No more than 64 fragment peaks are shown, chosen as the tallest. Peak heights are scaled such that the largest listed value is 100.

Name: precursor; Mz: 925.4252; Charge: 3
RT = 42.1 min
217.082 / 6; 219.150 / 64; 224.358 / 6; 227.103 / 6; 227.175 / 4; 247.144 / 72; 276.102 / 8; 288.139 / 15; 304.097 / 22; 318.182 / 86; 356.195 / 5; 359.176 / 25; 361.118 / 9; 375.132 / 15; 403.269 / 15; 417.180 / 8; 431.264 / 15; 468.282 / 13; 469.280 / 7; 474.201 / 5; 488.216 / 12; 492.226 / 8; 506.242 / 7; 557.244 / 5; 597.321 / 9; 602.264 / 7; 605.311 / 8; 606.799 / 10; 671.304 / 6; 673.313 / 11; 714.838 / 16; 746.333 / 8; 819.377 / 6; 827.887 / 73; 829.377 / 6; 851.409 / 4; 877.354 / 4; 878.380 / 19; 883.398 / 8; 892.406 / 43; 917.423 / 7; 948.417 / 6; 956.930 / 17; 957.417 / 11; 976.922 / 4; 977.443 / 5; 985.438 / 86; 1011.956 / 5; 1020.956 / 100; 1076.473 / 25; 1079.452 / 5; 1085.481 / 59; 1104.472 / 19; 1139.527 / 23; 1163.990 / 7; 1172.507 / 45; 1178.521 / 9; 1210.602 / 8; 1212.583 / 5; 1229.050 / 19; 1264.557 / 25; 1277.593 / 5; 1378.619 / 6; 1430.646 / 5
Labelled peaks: none made
Plausible peptides: unassigned
Observed mass: 2773.254 Da

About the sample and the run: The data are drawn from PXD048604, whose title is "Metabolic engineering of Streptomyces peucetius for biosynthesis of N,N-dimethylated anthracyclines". Sample from Streptomyces peucetius subsp. caesius. Protease used: trypsin. The measurements used Q Exactive HF as the mass spectrometer and HCD for fragmentation.